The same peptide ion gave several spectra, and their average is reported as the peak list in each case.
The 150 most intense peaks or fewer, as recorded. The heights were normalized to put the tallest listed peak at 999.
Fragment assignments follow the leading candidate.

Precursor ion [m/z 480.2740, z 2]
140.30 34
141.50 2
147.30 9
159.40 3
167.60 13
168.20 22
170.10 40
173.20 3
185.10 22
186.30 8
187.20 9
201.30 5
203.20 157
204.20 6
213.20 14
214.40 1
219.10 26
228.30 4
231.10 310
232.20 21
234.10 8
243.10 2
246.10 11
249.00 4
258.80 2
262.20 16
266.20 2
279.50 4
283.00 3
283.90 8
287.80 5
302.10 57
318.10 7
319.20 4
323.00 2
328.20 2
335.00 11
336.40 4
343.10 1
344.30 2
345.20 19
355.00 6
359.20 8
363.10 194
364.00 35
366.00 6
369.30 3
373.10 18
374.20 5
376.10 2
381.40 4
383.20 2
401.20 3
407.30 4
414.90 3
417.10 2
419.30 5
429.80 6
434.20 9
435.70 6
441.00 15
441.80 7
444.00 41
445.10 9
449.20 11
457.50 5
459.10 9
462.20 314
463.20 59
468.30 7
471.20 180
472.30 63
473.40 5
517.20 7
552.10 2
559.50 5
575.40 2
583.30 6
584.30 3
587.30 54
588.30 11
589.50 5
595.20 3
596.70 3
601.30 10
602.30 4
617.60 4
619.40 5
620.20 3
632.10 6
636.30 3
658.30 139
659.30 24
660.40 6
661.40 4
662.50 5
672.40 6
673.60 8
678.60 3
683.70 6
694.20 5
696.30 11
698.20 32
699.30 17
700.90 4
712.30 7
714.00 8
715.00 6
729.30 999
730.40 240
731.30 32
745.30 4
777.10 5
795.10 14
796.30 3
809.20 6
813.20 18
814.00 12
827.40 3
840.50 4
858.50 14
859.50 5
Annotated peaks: y5 (587.30), y6 +A (658.30), y7 +A (729.30), b2 +TE (231.10), b3 +A (302.10), a2 (203.20), prec-H2O++ (471.20), y5 isotope (588.30), y6 isotope (659.30), y7 isotope (730.40)
Interpretation: TEAADLIVK
Assignment confidence: 99%
Molecular formula: C42H74N10O15; Share of listed intensity explained: 58%

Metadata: The sample originates from Escherichia coli. Fragmentation: CID. Fragments were measured at unit resolution, so match them within 0.5 m/z.